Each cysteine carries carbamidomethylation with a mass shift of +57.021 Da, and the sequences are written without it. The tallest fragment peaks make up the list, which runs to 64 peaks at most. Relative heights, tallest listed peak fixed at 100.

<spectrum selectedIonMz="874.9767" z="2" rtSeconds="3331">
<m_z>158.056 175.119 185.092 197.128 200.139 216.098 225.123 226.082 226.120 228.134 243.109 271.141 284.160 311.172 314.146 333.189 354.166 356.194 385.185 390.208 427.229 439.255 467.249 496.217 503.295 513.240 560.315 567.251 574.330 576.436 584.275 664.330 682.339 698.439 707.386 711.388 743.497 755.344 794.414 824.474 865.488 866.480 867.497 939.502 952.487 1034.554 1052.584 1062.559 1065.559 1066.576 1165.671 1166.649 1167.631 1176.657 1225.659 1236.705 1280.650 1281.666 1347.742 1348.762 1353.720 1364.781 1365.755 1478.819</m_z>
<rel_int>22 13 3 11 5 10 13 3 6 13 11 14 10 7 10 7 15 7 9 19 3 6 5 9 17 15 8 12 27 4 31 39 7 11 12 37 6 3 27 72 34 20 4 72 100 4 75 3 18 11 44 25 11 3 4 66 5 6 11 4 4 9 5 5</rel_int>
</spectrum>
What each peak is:
175.12,y1+
333.19,y3+
390.21,y4+
503.30,y5+
574.33,y6+
711.39,y7+
824.47,y8+
939.50,y9+
1052.58,y10+
1165.67,y11+
1236.71,y12+
1478.82,y14+
158.06,b1+
271.14,b2+
385.19,b3+
513.24,b4+
584.28,b5+
1347.74,y13-NH3+
496.22,b4-NH3+
567.25,b5-NH3+
200.14,int LN-CO
216.10,int GSA
228.13,int LN
243.11,int NQ
314.15,int NQA
356.19,int LNQ
427.23,int LNQA
Matches: {"[Carbamyl]-NLNQALLDLHALGSAR": "strong"}
Formula: C74H125N25O24; Calculated monoisotopic mass: 1747.9329 Da; Precursor mass error: +3.4 ppm; Explained intensity: 58%; Bond coverage: 14 of 15; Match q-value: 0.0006; Neutral mass: 1747.939 Da; Stretches of unproven order: S14-A15

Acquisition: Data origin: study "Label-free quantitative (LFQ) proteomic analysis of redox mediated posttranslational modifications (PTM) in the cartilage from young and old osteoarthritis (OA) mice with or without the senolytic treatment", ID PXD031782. Organism of origin: Mus musculus. Recorded for this sample: strain: C57BL/6; material: knee joint cartilage; health: osteoarthritis (anterior cruciate ligament transection). Cleavage enzyme: trypsin. Acquisition was done on Q Exactive HF.